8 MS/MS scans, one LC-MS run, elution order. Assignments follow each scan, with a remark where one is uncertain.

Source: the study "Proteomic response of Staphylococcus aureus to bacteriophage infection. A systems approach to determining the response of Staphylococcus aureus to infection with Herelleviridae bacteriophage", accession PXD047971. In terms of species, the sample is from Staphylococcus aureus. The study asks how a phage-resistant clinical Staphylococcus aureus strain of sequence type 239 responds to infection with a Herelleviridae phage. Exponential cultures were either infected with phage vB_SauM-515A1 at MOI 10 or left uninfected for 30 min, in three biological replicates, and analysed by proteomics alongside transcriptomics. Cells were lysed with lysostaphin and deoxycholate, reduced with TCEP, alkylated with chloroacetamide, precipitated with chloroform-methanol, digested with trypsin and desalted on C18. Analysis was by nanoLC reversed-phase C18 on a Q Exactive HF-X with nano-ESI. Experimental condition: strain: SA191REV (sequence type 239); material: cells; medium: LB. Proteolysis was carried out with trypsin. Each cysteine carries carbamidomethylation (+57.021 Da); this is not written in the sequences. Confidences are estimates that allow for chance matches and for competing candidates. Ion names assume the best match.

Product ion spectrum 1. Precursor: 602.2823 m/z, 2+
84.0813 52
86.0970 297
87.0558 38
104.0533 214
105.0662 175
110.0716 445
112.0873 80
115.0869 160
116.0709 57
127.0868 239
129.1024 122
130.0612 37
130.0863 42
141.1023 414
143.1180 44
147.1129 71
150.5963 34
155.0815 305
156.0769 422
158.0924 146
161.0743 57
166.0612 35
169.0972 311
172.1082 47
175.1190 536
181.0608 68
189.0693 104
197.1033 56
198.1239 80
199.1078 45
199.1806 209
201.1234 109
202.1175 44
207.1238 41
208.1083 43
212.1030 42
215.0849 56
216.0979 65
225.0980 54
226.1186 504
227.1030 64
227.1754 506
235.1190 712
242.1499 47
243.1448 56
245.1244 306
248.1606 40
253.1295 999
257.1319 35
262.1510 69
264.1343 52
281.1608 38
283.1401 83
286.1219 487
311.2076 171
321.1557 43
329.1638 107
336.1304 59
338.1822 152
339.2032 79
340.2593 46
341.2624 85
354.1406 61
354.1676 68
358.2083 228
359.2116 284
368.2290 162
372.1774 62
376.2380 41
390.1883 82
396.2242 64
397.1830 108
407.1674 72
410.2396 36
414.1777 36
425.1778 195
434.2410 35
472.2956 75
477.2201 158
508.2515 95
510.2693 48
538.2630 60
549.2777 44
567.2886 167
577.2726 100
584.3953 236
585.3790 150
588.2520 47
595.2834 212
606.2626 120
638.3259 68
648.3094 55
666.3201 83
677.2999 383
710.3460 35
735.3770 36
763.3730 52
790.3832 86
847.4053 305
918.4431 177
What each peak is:
y1 +H	156.08
y2 +P	253.13
y3 +H	390.19
y4 +S	477.22
y5 +E	606.26
y6 +A	677.30
y7 +L	790.38
y8 +G	847.41
y9 +A	918.44
y10(2+) +P	508.25
b2 +MG	189.07
b3 +P	286.12
b5 +AG	414.18
y2-H2O	235.12
y3-H2O	372.18
y5-H2O	588.25
a2	161.07
GPA internal	226.12
AGL internal	242.15
GPAG internal	283.14
ESH-H2O internal	336.13
PAGL internal	339.20
ESH internal	354.14
PAGLA internal	410.24
AESH internal	425.18
imm L/I	86.10
imm M	104.05
imm H	110.07
Peptide call: MGPAGLAESHPH
Confidence in the match: secure, 99%
Backbone bonds with an ion: 10 of 11; Protein match: Inosine-5'-monophosphate dehydrogenase (guaB, P65169); Observed mass: 1202.550 Da

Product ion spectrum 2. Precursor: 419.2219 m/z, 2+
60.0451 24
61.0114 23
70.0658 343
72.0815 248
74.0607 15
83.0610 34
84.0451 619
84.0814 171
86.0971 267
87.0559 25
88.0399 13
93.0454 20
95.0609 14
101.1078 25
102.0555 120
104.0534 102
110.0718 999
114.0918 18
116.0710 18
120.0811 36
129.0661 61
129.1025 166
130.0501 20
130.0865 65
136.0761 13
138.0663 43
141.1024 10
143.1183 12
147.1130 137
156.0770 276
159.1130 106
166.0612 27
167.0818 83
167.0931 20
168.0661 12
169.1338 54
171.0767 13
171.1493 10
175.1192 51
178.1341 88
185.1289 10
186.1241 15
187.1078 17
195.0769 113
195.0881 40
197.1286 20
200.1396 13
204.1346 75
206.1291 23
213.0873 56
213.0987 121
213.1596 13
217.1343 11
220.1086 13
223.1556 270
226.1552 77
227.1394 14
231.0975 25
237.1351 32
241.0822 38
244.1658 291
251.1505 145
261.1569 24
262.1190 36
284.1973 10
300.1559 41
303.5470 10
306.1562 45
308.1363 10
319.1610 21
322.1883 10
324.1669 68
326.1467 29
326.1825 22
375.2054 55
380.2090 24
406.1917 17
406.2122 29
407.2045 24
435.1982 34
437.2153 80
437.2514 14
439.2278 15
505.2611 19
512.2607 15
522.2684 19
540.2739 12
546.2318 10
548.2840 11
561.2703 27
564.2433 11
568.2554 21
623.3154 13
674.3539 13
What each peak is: no ion series assigned
Peptide call: not identified
Observed mass: 836.429 Da

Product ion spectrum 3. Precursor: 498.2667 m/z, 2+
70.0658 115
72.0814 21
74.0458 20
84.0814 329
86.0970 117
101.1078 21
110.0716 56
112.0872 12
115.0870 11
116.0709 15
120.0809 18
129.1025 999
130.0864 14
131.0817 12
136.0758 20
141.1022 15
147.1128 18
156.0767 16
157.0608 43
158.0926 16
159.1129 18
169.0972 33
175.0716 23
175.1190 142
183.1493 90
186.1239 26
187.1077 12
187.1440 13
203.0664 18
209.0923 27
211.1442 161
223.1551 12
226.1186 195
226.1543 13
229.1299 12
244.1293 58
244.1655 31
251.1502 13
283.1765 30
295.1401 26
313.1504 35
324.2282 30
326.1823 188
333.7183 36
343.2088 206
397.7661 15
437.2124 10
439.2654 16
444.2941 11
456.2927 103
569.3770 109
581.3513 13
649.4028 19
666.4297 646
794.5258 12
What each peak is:
y1 +R	175.12
y4 +AVV	444.29
y5 +H	581.35
y1-NH3	158.09
imm V	72.08
imm L/I	86.10
imm H	110.07
imm R-NH3	112.09
Peptide call: IADDHAVVR
Confidence in the match: uncertain, 50%
Observed mass: 994.519 Da

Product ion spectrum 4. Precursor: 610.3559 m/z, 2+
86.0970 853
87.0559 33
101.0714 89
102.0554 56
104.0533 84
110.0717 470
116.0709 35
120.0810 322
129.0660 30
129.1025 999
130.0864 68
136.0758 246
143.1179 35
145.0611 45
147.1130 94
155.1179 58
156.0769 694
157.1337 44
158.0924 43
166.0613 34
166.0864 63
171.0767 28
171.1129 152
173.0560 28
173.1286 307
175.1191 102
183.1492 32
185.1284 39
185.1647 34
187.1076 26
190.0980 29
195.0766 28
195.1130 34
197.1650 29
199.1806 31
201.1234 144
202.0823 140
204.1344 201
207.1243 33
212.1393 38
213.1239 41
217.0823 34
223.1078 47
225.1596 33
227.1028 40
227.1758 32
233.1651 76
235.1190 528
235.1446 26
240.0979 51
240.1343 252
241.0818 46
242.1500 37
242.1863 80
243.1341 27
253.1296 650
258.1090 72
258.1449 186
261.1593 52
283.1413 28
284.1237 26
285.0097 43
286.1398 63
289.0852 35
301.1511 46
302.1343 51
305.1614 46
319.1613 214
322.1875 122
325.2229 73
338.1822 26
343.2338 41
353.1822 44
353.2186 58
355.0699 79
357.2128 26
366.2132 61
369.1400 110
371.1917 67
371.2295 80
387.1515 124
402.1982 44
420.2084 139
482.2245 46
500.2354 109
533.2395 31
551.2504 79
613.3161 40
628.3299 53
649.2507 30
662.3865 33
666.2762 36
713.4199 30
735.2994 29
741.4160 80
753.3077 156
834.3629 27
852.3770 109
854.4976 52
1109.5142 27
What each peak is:
y1 +H	156.08
y2 +P	253.13
y3 +L	366.21
b2 +LK	242.19
b3 +E	371.23
b5 +EQ	628.33
b6 +I	741.42
b7 +I	854.50
y2-H2O	235.12
b2-NH3	225.16
b3-H2O	353.22
a3	343.23
a6	713.42
EQI-H2O internal	353.18
EEQ-H2O internal	369.14
EQI internal	371.19
EEQ internal	387.15
EEQI internal	500.24
imm L/I	86.10
imm Q	101.07
imm E	102.06
imm H	110.07
Peptide call: LKEEQIILPH
Confidence in the match: probable, 95%
Backbone bonds with an ion: 7 of 9; Observed mass: 1218.697 Da

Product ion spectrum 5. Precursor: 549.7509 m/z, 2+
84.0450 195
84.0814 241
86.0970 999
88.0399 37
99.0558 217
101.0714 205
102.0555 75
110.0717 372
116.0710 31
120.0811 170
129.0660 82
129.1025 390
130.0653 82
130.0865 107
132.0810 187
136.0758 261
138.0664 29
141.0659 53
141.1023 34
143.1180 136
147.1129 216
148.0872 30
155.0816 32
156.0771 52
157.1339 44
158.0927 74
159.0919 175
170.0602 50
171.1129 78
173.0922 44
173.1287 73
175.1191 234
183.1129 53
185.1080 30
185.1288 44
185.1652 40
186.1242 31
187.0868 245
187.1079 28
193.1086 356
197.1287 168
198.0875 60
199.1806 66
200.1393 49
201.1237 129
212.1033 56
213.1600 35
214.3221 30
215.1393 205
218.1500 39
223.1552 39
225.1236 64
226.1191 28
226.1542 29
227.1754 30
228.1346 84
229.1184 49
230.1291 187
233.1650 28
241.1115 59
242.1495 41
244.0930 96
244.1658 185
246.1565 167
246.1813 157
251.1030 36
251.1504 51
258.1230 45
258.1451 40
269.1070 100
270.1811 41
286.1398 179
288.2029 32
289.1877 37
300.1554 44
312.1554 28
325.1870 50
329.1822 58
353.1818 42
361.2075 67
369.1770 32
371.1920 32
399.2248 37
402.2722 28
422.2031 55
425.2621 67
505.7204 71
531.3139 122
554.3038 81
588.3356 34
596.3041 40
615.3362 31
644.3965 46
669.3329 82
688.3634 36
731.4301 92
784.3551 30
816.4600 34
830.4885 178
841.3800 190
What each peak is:
y1 +R	175.12
y2 +L	288.20
y3 +H	425.26
y4 +E	554.30
y5 +D	669.33
y6 +D	784.36
y7 +G	841.38
b2 +AW	258.12
y1-NH3	158.09
y8-NH3(2+)	505.72
a2	230.13
imm E-H2O	84.05
imm L/I	86.10
imm D	88.04
imm E	102.06
imm H	110.07
imm W	159.09
Peptide call: AWGDDEHLR
Confidence in the match: probable, 95%
Backbone bonds with an ion: 7 of 8; Observed mass: 1097.487 Da

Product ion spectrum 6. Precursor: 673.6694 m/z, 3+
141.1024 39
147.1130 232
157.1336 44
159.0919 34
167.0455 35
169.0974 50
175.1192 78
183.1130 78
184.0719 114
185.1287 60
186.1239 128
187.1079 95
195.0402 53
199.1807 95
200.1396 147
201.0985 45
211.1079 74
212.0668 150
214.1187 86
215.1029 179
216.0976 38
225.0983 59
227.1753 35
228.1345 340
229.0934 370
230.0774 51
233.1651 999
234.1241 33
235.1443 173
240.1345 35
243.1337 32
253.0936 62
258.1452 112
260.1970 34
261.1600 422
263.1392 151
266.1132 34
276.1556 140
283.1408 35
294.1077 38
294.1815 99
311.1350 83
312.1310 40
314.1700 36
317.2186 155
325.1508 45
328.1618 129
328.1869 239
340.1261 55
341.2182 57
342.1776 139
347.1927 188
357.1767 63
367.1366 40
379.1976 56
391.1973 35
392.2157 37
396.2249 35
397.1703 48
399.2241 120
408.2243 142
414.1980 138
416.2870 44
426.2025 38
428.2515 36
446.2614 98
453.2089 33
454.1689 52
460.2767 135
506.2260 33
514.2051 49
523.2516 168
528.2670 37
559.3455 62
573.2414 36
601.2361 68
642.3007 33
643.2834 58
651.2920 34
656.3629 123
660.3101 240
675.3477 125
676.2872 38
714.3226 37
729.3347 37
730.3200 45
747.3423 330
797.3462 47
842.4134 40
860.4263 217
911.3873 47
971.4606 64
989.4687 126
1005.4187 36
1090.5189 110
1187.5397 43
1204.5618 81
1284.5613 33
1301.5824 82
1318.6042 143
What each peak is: no ion series assigned
Peptide call: unassigned
Observed mass: 2017.986 Da

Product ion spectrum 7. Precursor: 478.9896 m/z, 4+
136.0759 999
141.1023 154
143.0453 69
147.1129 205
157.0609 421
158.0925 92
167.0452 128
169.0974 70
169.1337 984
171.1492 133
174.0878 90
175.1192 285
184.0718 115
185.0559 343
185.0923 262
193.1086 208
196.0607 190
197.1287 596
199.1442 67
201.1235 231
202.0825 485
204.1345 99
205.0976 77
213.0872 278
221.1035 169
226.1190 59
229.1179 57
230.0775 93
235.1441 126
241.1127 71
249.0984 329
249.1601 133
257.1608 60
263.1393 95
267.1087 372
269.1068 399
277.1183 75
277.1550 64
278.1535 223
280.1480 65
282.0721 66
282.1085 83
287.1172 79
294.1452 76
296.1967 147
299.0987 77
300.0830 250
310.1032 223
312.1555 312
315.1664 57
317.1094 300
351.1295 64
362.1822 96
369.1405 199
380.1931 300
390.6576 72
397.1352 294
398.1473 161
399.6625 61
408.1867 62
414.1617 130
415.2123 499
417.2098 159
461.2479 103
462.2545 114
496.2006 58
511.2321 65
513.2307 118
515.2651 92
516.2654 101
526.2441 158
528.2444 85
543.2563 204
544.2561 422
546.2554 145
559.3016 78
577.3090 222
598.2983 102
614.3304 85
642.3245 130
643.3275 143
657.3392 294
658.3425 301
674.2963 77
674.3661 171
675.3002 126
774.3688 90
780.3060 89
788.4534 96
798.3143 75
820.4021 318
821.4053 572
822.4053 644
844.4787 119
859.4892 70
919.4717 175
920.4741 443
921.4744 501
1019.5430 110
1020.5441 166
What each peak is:
y1 +R	175.12
y5	577.31
y6 +P	674.37
b7	798.31
b7(2+)	399.66
y1-NH3	158.09
y5-H2O	559.30
y6-NH3	657.34
b7-H2O	780.31
b7-H2O(2+)	390.66
imm Y	136.08
y6-NH3+i	658.34
Peptide call: HGHSYDTIVIDPPSFAR selected as M+1
Confidence in the match: uncertain, 60%
Observed mass: 1911.929 Da (M+1 peak)

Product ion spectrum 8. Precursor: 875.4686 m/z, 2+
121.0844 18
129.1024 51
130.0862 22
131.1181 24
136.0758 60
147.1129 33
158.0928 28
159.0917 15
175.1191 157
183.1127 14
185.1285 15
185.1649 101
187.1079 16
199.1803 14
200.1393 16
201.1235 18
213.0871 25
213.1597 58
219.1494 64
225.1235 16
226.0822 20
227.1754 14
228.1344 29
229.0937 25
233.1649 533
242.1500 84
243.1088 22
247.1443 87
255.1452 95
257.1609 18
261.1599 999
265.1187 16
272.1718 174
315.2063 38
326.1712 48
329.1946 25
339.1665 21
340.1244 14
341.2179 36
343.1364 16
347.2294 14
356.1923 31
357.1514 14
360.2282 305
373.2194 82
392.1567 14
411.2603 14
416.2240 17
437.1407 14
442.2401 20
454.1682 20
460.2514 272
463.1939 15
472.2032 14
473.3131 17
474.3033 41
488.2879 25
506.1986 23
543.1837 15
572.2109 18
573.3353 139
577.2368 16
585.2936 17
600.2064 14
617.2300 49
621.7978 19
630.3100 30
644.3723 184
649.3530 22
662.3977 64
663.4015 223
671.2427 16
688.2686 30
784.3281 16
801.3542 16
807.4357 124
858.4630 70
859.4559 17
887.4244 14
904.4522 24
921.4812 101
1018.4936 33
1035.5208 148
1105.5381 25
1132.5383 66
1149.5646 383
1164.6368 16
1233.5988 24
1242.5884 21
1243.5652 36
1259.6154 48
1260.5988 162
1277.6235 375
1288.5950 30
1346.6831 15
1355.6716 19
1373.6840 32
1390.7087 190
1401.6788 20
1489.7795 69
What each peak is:
y1 +R	175.12
y2 +P	272.17
y3 +T	373.22
y4 +S	460.25
y5 +I	573.34
y6 +A	644.37
y7 +Y	807.44
y8 +N	921.48
y9 +N	1035.52
y10 +N	1149.56
y11 +Q	1277.62
y12 +I	1390.71
y13 +V	1489.78
b2 +IF	261.16
b3 +V	360.23
b4 +I	473.31
y1-NH3	158.09
y2-NH3	255.15
y3-NH3	356.19
y4-H2O	442.24
y8-NH3	904.45
y9-NH3	1018.49
y10-NH3	1132.54
y11-H2O	1259.62
y11-NH3	1260.60
y11-H2O(2+)	630.31
y12-NH3	1373.68
a2	233.16
IS-H2O internal	183.11
AI internal	185.13
VI-CO internal	185.16
IS internal	201.12
VI internal	213.16
FV-CO internal	219.15
NN internal	229.09
IQ internal	242.15
QN internal	243.11
FV internal	247.14
VIQ internal	341.22
NNN internal	343.14
QNN internal	357.15
NNY internal	392.16
NNYA internal	463.19
FVIQ internal	488.29
NNNY internal	506.20
imm Y	136.08
Peptide call: IFVIQNNNYAISTPR
Confidence in the match: secure, 99%
Backbone bonds with an ion: 13 of 14; Protein match: Pyruvate dehydrogenase E1 component subunit alpha (pdhA, P60089); Observed mass: 1748.923 Da